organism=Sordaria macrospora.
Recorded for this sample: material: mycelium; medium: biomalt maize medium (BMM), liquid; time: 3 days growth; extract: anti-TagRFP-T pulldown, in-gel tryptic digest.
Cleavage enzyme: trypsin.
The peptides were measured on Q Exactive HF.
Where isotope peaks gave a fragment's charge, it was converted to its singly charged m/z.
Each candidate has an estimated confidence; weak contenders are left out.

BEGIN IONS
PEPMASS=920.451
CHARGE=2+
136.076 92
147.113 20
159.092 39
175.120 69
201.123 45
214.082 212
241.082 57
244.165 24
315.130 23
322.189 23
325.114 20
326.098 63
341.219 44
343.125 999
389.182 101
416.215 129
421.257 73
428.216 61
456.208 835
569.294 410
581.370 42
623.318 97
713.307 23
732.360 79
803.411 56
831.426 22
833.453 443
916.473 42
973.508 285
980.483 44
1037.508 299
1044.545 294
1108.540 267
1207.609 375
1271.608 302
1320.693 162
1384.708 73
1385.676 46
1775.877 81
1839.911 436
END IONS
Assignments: y1 = 175.120, y2 = 322.189, y3 = 421.257, y5 = 623.318, y7 = 833.453, y8 = 980.483, y9 = 1037.508, y10 = 1108.540, y11 = 1271.608, y12 = 1384.708, b2 = 214.082, b3 = 343.125, b4 = 456.208, b5 = 569.294, b6 = 732.360, y9-CH4SO = 973.508, y10-CH4SO = 1044.545, y11-CH4SO = 1207.609, y12-CH4SO = 1320.693, b3-H2O = 325.114, b3-NH3 = 326.098, a3 = 315.130, a4 = 428.216, internal-IS = 201.123, immonium Y = 136.076
Leading candidate: [+27.9949]-GQELLYAGM[+15.9949]PISDVFR
Probability correct: 0.90
Molecular formula: C82H126N20O26S; Theoretical neutral mass: 1838.8873 Da; Intensity explained: 83%; Backbone bonds with an ion: 12 of 15; Precursor neutral mass: 1838.887 Da; Stretches of unproven order: G1-Q2, P10-I11, S12-D13